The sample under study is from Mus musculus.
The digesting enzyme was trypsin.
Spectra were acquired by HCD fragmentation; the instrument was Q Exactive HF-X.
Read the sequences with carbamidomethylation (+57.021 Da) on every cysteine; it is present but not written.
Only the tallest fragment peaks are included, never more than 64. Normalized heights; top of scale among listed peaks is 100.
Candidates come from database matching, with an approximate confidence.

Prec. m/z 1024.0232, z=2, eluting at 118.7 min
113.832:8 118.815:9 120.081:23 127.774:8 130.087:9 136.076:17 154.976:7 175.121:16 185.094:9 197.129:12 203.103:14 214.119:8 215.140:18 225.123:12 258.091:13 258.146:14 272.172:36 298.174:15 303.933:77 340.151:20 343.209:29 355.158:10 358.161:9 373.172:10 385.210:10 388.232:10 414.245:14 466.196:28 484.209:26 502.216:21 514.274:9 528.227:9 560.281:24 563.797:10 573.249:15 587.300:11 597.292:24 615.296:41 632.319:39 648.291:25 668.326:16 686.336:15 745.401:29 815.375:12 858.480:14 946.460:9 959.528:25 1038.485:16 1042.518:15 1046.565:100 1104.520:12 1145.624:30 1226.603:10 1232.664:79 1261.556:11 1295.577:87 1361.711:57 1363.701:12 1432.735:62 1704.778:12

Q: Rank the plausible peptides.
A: ELDSGLAESVSTLIW[+31.9898]AAPR - fairly confident

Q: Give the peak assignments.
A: 175.121 [y(1)] | 272.172 [y(2)] | 343.209 [y(3)] | 414.245 [y(4)] | 632.319 [y(5)] | 745.401 [y(6)] | 858.480 [y(7)] | 959.528 [y(8)] | 1046.565 [y(9)] | 1145.624 [y(10)] | 1232.664 [y(11)] | 1361.711 [y(12)] | 1432.735 [y(13)] | 358.161 [b(3)] | 502.216 [b(5)] | 615.296 [b(6)] | 686.336 [b(7)] | 815.375 [b(8)] | 225.123 [b(2)-H2O] | 340.151 [b(3)-H2O] | 484.209 [b(5)-H2O] | 597.292 [b(6)-H2O] | 668.326 [b(7)-H2O] | 215.140 [a(2)] | 587.300 [a(6)] | 258.146 [int. SGL] | 373.172 [int. LDSG]